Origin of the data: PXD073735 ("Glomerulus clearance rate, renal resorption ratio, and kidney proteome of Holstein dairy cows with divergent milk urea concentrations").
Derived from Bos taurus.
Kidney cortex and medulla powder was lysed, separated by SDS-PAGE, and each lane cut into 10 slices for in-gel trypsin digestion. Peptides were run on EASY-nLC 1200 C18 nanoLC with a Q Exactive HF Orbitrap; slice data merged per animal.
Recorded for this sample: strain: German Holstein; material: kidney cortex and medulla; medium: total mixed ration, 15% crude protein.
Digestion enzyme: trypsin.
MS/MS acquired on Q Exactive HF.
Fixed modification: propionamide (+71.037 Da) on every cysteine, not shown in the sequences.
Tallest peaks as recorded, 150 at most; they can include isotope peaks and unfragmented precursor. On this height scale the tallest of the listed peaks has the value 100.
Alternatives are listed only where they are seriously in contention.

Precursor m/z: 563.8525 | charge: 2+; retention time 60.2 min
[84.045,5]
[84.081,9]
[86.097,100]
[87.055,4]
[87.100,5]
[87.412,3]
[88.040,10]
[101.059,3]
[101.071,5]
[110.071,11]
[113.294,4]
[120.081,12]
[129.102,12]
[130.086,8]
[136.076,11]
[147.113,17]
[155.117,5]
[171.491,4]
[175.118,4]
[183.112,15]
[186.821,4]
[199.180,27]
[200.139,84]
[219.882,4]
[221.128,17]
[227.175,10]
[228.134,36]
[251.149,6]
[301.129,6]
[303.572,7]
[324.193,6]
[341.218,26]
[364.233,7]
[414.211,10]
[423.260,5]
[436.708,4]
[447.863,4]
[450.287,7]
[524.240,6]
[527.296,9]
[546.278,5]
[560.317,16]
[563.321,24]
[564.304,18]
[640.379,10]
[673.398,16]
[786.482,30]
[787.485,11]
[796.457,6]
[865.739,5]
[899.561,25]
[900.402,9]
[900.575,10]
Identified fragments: imm. L/I at 86.097 | a2 at 200.139 | b2 at 228.134 | y6 at 786.482 | int(LL-CO) at 199.180 | b3 at 341.218 | y7 at 899.561 | y1 at 147.113 | y5 at 673.398 | y4 at 560.317 | y1-H2O at 129.102 | imm. H at 110.071 | imm. Y at 136.076 | y6 13C at 787.485 | int(LHY) at 414.211 | int(LL) at 227.175 | imm. K-NH3 at 84.081 | int(LLHY) at 527.296 | y1-NH3 at 130.086 | y7^2 at 450.287 | int(LLH) at 364.233 | b3-NH3 at 324.193 | int(HY) at 301.129 | int(LH) at 251.149 | y3 at 423.260 | imm. L/I 13C at 87.100 | a1 at 87.055
Best candidate: NLLLLHYLK [almost certain, 99%]
Modified residues: none | Chemical formula: C55H91N13O12 | Calculated monoisotopic mass: 1125.6910 Da | Mass error: -0.5 ppm | Bonds covered: 6 of 8 | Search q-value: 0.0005 | Protein: Receptor for retinol uptake STRA6 (STRA6, Q0V8E7) | Location: 463-471 | Protein's organism: Bos taurus | Precursor neutral mass: 1125.690 Da